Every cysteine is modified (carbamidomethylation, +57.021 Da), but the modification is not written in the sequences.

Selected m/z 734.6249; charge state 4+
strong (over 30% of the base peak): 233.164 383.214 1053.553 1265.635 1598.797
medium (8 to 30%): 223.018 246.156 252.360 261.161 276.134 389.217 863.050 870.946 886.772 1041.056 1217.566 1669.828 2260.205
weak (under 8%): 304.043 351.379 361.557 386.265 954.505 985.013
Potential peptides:
#1 IFQVDDHIGVAAAGYIPDARTQVDHAR, probability 90%
Modifications: none
Chemical formula: C129H199N39O40
Mass error: -1.1 ppm
Explained intensity: 79%
Bonds covered: 10 of 26
Protein: Proteasome subunit alpha (psmA1, A0A060HMB0)
Position in protein: 66-92
Species: Nitrososphaera viennensis
Peak assignments:
* 246.156 = y2
* 383.214 = y3
* 1053.553 = y9
* 1265.635 = y11
* 1598.797 = y14
* 1669.828 = y15
* 870.946 = y16(2+)
* 1041.056 = y20(2+)
* 261.161 = b2
* 389.217 = b3
* 233.164 = a2
* 276.134 = internal-FQ

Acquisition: Sampled organism(s): Nitrososphaera viennensis EN76. Digested with trypsin. The experiment used Q Exactive Plus as its mass spectrometer. Note that fragments of known charge are reported as if singly charged.